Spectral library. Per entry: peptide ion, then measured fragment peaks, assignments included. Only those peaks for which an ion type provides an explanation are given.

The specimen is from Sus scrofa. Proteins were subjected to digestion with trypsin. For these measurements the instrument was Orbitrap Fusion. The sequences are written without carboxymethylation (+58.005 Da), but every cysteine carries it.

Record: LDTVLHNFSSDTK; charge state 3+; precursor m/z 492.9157
  129.102 459 y1-18
  130.086 184 y1-17
  147.113 306 y1
  189.087 58 int(DT-28)
  201.123 579 a2
  217.082 85 int(DT)
  229.118 383 b2
  230.150 123 y2-18
  248.161 999 y2
  251.150 185 int(LH)
  252.109 81 int(HN)
  298.140 324 int(DTV-18)
  312.156 63 b3-18
  316.150 91 int(DTV)
  330.164 64 b3
  363.189 58 y3
  450.220 85 y4
  451.268 68 int(TVLH)
  468.215 453 y8^2
  524.757 456 y9^2
  537.251 169 y5
  574.291 129 y10^2
  615.810 57 y11-18^2
  624.815 428 y11^2
  673.323 316 y12-18^2
  682.328 495 y12^2
  684.321 256 y6
  798.361 659 y7
  917.411 71 y8-18
  935.419 628 y8
  1048.502 370 y9
Chance of being right: 99%

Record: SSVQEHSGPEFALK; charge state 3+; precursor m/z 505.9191
  129.102 450 y1-18
  130.086 171 y1-17
  147.076 502 a2
  147.113 333 y1
  159.113 167 int(SV-28)
  175.071 368 b2
  187.107 150 int(SV)
  228.134 204 int(VQ)
  256.129 125 b3-18
  260.197 172 y2
  331.234 104 y3
  478.306 92 y4
  493.260 292 y9^2
  500.250 105 precursor-17^3
  548.776 184 y10-18^2
  557.783 146 y10^2
  558.285 151 y10^2 13C
  612.806 400 y11-18^2
  613.302 768 y11-17^2
  621.812 273 y11^2
  662.343 103 y12-18^2
  671.346 999 y12^2
  704.396 121 y6
  714.862 362 y13^2
  715.362 448 y13^2 13C
  761.419 363 y7
  848.454 477 y8
  985.510 238 y9
  1114.555 159 y10
Chance of being right: 99%

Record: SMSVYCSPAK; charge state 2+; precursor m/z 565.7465
  129.102 51 y1-18
  130.086 13 y1-17
  136.076 41 immonium Y
  141.102 32 int(PA-28)
  147.113 36 y1
  159.113 146 int(SV-28)
  169.097 15 int(PA)
  187.108 50 int(SV)
  191.085 638 a2
  218.150 17 y2
  219.080 227 b2
  256.129 12 int(SPA)
  288.101 215 b3-18
  297.192 21 y3-18
  306.112 145 b3
  315.203 255 y3
  332.162 14 int(SVY-18)
  350.173 12 int(SVY)
  363.661 38 y6^2
  384.224 14 y4-18
  387.170 89 b4-18
  402.235 114 y4
  417.142 12 int(CSPA)
  447.706 30 y8-18^2
  522.236 15 y9^2
  556.741 49 precursor-18^2
  563.250 194 y5
  708.304 12 y6-18
  726.313 801 y6
  825.382 240 y7
  894.406 36 y8-18
  912.412 999 y8
Chance of being right: 99%

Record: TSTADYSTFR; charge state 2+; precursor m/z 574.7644
  136.076 282 immonium Y
  145.097 130 int(TA-28)
  155.081 50 int(TA-18)
  161.092 334 a2
  171.076 116 b2-18
  173.092 100 int(TA)
  175.119 72 y1
  189.087 244 b2
  270.109 121 int(TAD-18)
  272.124 162 b3-18
  288.119 83 int(TAD)
  290.135 23 b3
  322.188 44 y2
  343.161 73 b4-18
  423.236 100 y3
  471.720 291 y8-18^2
  476.201 32 b5
  510.268 402 y4
  515.234 22 y9-18^2
  673.331 718 y5
  770.349 30 y6-18
  788.357 999 y6
  859.393 739 y7
  942.431 28 y8-18
  960.441 654 y8
  1047.471 78 y9
Chance of being right: 99%

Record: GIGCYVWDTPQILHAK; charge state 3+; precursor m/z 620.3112
  159.091 130 immonium W
  171.112 152 b2
  218.149 94 y2
  228.134 107 b3
  355.210 222 y3
  382.107 639 int(GCY)
  403.749 259 y7^2
  454.272 98 y8^2
  468.294 194 y4
  481.176 265 int(GCYV)
  581.377 146 y5
  604.826 193 y10^2
  806.490 992 y7
  844.909 142 y14^2
  845.414 226 y14^2 13C
  892.452 300 y15-18^2
  907.537 510 y8
  1004.547 89 y9-18
  1022.563 725 y9
  1208.642 999 y10
  1307.713 108 y11
Chance of being right: 99%